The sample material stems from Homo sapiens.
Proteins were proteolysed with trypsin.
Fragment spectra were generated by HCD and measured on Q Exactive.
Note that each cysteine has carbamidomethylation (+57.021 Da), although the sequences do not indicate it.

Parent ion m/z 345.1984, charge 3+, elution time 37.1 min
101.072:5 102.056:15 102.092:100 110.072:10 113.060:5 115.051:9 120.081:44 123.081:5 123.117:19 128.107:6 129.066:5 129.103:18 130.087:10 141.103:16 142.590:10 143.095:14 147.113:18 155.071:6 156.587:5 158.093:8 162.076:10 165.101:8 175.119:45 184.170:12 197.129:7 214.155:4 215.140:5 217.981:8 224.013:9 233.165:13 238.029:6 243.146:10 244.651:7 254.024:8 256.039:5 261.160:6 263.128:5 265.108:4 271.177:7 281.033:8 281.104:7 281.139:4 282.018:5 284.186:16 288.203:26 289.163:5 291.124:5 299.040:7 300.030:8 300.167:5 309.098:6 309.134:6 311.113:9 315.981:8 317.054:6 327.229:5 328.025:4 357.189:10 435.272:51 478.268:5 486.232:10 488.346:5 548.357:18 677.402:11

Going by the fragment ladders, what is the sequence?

The precursor at m/z 345.1984, charge 3+, has a neutral mass of 1032.573 Da.

From the C-terminus, the y series, with water plus one proton (19.018) as its origin:
y1 175.119: +156.101 = R
y2 288.203: +113.084 = L/I
y3 435.272: +147.069 = F
y4 548.357: +113.085 = L/I
y5 677.402: +129.045 = E
Final y -> MH+: 356.18 = a stretch of undetermined residues

b ladder (N-terminus first), start = proton (1.007):
b 357.189: +356.182 = a stretch of undetermined residues
b 486.232: +129.043 = E

That gives [356.182 Da]ELFLR; these steps do not settle the rest. Leu and Ile weigh the same, so both are written L.

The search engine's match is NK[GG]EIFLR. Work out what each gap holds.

- NK[GG]: calculated 356.181, observed 356.182
Calculated mass 1032.572 Da; observed 1032.573 Da.

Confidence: 0.99
Identified fragments:
102.06,imm. E
120.08,imm. F
158.09,y1-NH3
175.12,y1
271.18,y2-NH3
288.20,y2
357.19,b2
435.27,y3
486.23,b3
548.36,y4
677.40,y5